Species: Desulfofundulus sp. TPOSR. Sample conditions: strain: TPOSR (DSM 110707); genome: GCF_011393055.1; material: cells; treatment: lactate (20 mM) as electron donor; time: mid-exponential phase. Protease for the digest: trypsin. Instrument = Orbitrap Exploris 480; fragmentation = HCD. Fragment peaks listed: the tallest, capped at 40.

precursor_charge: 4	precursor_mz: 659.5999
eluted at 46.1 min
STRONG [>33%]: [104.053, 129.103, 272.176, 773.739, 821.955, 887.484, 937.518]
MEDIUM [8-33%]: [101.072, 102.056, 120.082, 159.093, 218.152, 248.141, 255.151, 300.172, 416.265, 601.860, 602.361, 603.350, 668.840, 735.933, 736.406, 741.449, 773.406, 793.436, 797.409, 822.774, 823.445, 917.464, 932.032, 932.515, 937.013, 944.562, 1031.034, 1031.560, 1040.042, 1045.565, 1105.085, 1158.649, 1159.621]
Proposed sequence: WLQFGMVMGDALKIKEEALQEAK
Confidence: almost certain
Not ruled out: none
Mods: none | Calculated mass: 2634.3550 Da | Precursor mass error: +5.9 ppm | Cleavages seen: 11 of 22 | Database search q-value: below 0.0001 | Source protein: Uncharacterized protein (SAMN02745219_02499, A0A1M6J456) | Observed mass: 2634.370 Da | Residues the ladder does not order: W1-L2, Q3-F4, G5-M6, A11-K13, E16-E21, A22-K23
Peak annotations:
y2: 218.15
y8: 917.46
y9: 1045.57
y10: 1158.65
y13^2: 735.93
y14^2: 793.44
y15^2: 821.96
y16^2: 887.48
y17^2: 937.01
y19^2: 1031.03
b2: 300.17
y1-18: 129.10
y21-18^2: 1159.62
a2: 272.18
imm Q: 101.07
imm E: 102.06
imm M: 104.05
imm F: 120.08
imm W: 159.09
y17^2 13C: 937.52